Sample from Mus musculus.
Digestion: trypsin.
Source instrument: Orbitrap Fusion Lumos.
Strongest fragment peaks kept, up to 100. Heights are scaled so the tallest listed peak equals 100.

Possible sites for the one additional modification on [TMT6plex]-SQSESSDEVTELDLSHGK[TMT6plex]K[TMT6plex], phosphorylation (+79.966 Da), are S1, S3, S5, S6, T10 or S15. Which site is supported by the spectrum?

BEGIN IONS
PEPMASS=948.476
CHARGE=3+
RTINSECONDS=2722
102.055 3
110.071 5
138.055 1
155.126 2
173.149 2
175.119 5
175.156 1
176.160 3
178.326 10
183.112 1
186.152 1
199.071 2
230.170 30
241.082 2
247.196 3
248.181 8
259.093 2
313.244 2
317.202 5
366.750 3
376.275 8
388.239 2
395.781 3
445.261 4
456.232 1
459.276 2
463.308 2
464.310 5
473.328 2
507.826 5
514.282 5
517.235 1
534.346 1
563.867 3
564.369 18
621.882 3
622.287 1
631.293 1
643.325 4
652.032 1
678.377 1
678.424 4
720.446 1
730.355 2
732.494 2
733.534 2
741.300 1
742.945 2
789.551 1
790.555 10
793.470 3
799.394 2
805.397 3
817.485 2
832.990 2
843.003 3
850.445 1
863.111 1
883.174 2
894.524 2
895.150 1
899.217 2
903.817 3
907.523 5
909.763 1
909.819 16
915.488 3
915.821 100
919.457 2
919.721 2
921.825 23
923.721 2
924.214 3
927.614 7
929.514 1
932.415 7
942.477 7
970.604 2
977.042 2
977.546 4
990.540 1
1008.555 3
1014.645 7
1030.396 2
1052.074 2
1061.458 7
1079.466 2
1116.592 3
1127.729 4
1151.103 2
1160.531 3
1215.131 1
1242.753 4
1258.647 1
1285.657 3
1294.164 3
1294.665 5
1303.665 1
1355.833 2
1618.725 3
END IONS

The site is S3, that is, [TMT6plex]-SQS[Phospho]ESSDEVTELDLSHGK[TMT6plex]K[TMT6plex]. A fit to b1 at 317.202 and b2 at 445.261 is obtained with S3 and not with S1. With the modification on S3 there is a fit to b4 at 741.300, y15++ at 1052.074 and y16++ at 1116.592; with it on S5 there is not. Checked against y14++ at 1008.555, y15++ at 1052.074 and y16++ at 1116.592: S3 fits, no fit for S6.

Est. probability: 90%
Fragment ions:
y1 +K[TMT6plex]: 376.275
y2 +K[TMT6plex]: 733.534
y3 +G: 790.555
y3++: 395.781
y4 +H: 927.614
y4++: 464.310
y5 +S: 1014.645
y5++: 507.826
y6 +L: 1127.729
y6++: 564.369
y7 +D: 1242.753
y7++: 621.882
y8 +L: 1355.833
y8++: 678.424
y9++ +E: 742.945
y10++ +T: 793.470
y11++ +V: 843.003
y12++ +E: 907.523
y14++ +SD: 1008.555
y15++ +S: 1052.074
y16++ +E: 1116.592
b1 +[TMT6plex]-S: 317.202
b2 +Q: 445.261
b4 +S[Phospho]E: 741.300
b7 +SSD: 1030.396
y17-H3PO4++: 1151.103
y18-H3PO4++: 1215.131
b3-H3PO4: 514.282
b4-H3PO4: 643.325
b5-H3PO4: 730.355
b7-H3PO4: 932.415
b8-H3PO4: 1061.458
b9-H3PO4: 1160.531
b13-H3PO4: 1618.725
prec-H3PO4+++: 915.821
prec-H2O+++: 942.477
imm(E): 102.055
imm(H): 110.071
tag ion: 230.170